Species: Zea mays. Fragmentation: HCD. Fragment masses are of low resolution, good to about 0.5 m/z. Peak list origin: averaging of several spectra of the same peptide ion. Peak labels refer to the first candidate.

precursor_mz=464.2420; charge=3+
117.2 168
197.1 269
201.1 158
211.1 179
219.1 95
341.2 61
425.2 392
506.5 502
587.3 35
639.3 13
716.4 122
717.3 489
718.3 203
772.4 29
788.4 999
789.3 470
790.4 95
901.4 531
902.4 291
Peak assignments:
m/z 425.2: y3
m/z 506.5: y8-H2O 2+
m/z 717.3: y5
m/z 718.3: y5 iso1
m/z 788.4: y6
m/z 789.3: y6 iso1
m/z 901.4: y7
m/z 902.4: y7 iso1
Proposed sequence: DFVQIAEYLHR
Confidence: 90%
Calculated mass: 1389.7041 Da
Backbone bonds with an ion: 4 of 10
Residues the ladder does not order: D1-Q4, E7-Y8, L9-R11